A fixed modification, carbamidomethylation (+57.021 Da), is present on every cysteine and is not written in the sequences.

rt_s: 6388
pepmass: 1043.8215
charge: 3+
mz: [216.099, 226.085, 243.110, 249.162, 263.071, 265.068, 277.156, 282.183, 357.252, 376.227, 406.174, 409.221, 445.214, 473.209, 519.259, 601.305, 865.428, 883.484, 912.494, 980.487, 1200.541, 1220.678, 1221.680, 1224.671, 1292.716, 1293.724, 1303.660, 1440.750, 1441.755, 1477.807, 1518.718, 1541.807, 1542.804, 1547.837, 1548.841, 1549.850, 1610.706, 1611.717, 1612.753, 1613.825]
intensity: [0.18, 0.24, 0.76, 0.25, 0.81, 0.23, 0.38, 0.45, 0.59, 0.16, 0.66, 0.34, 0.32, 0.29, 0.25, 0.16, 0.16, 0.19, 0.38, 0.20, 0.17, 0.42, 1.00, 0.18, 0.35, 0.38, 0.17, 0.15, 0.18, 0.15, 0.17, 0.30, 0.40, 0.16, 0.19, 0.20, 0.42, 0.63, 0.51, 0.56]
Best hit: NQYLVLGVGTNW[+15.9949]NGDHM[+15.9949]AFGVNSVDSFR
Assignment confidence: 20%
Competing matches: NQYLVLGVGTNWNGDH[+15.9949]M[+15.9949]AFGVNSVDSFR (confidence 15%)
The site of the modification is ambiguous.
Precursor neutral mass: 3128.443 Da
Fragment assignments (best match): 409.221 -> y3, 980.487 -> y9, 243.110 -> b2, 406.174 -> b3, 519.259 -> b4, 226.085 -> b2-NH3, 601.305 -> b5-NH3

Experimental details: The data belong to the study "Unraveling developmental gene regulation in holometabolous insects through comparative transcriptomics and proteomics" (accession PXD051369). Species sampled: Bombyx mori. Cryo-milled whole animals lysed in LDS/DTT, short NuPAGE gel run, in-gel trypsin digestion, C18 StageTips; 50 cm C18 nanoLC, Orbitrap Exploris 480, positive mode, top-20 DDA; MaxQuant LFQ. Experimental condition: material: whole animal; time: egg, freshly laid (white); stage: egg. Proteins were digested with trypsin. Spectra were acquired by HCD fragmentation; the instrument was Orbitrap Exploris 480.